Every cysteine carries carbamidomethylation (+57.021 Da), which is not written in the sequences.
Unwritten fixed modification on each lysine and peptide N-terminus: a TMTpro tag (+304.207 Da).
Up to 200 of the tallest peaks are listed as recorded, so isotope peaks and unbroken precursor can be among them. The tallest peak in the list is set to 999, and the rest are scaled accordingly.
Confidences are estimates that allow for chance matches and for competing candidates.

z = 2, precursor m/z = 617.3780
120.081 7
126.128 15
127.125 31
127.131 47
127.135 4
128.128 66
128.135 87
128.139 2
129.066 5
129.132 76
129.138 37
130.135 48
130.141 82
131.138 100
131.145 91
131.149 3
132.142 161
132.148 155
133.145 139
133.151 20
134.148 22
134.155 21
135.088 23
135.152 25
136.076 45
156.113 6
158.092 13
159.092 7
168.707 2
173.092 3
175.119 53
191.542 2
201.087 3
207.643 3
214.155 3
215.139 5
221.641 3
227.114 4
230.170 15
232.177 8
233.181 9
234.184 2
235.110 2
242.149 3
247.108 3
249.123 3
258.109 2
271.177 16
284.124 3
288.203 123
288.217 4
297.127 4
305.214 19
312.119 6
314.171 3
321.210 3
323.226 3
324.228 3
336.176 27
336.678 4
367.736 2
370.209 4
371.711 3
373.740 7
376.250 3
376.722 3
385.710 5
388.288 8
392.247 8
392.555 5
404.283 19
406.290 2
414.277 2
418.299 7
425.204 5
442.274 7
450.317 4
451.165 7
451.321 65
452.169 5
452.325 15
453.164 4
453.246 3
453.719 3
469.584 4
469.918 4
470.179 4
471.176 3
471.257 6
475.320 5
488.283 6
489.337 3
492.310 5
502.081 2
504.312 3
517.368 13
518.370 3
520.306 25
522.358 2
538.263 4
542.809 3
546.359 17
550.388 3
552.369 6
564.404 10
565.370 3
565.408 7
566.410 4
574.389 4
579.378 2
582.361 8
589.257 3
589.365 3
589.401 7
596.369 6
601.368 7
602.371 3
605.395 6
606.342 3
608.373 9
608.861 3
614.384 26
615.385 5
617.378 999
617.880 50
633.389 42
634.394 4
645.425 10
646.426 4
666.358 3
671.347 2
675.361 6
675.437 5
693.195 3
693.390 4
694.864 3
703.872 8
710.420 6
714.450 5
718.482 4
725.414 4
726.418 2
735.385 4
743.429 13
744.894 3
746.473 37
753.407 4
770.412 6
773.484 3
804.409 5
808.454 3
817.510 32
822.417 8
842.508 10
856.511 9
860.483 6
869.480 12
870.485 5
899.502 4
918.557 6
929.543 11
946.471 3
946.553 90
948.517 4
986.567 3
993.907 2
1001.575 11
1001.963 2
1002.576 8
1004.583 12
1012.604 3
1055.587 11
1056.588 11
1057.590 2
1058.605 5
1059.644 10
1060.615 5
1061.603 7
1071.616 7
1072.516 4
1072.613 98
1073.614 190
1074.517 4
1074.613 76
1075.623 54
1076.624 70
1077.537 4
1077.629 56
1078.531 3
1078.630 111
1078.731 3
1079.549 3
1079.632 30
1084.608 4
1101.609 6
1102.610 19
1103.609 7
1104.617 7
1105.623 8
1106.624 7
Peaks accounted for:
175.119 y1+
288.203 y2+
488.283 y4+
601.368 y5+
714.450 y6+
842.508 y7+
392.247 b1+
520.306 b2+
633.389 b3+
746.473 b4+
817.510 b5+
946.553 b6+
1059.644 b7+
158.092 y1-NH3+
271.177 y2-NH3+
471.257 y4-NH3+
492.310 a2+
605.395 a3+
718.482 a4+
918.557 a6+
608.373 prec-H2O++
608.861 prec-NH3++
617.378 prec++
314.171 internal IAE
305.214 cleaved tag
126.128 tag reporter
127.125 tag reporter
127.131 tag reporter
127.135 tag reporter
128.128 tag reporter
128.135 tag reporter
128.139 tag reporter
129.132 tag reporter
129.138 tag reporter
130.135 tag reporter
130.141 tag reporter
131.138 tag reporter
131.145 tag reporter
131.149 tag reporter
132.142 tag reporter
132.148 tag reporter
133.145 tag reporter
133.151 tag reporter
134.148 tag reporter
134.155 tag reporter
135.152 tag reporter
602.371 y5+ iso1
617.880 prec++ iso1
634.394 b3+ iso1
Interpretation: SQIIAEIR
Assignment confidence: secure, 99%
Modified residues: only the fixed ones | Formula: C48[13C]7H97N13[15N]2O16 | Monoisotopic mass: 1232.7413 Da | Taxon: Mus musculus | Specificity: one end was not made by the enzyme | Residues whose order the peaks leave open: none

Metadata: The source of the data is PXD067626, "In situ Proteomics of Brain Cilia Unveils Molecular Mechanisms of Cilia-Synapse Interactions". The sample analysed here came from Mus musculus. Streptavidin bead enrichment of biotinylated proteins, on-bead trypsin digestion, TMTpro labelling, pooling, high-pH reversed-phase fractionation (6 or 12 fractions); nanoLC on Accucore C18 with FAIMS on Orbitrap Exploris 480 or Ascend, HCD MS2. Recorded for this sample: extract: streptavidin-enriched biotinylated proteins; fraction: fraction 6. The peptides come from proteins digested with trypsin. Fragmentation by HCD.